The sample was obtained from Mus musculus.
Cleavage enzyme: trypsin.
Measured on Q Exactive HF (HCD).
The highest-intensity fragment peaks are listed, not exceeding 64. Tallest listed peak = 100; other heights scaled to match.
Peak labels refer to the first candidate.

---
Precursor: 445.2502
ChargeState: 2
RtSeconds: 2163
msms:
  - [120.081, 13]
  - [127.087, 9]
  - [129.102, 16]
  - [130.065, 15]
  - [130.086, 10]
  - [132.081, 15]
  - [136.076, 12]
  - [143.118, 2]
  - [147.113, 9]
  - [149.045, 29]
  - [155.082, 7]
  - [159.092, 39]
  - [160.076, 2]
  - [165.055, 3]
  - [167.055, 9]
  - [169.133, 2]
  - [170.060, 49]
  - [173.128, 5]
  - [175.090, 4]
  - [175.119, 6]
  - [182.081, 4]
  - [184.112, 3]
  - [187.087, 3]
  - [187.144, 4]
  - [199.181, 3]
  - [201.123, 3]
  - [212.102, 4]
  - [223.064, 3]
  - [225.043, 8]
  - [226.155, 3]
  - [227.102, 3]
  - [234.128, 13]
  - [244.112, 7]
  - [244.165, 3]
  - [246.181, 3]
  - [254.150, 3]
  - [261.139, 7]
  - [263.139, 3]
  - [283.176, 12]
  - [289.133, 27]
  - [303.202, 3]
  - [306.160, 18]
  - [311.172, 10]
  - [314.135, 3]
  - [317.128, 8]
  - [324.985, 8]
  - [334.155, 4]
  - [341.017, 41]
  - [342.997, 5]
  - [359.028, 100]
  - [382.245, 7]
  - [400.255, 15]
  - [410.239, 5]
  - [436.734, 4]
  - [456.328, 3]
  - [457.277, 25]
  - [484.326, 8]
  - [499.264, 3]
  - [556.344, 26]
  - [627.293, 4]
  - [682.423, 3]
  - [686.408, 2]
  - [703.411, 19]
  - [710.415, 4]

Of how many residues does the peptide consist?
8 residues.

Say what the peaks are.
147.113 (y1), 246.181 (y2), 303.202 (y3), 400.255 (y4), 457.277 (y5), 556.344 (y6), 703.411 (y7), 334.155 (b2), 129.102 (y1-H2O), 130.086 (y1-NH3), 382.245 (y4-H2O), 306.160 (a2), 436.734 (precursor-NH3++), 212.102 (int. GPG), 254.150 (int. VGP), 311.172 (int. VGPG), 120.081 (immonium F), 159.092 (immonium W)

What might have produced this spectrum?
WFVGPGVK
Reliability: very high
Lower-ranked matches: nothing close

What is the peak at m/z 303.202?
Identity of m/z 303.202: y3 - the last 3 residues (GVK), charge 1+.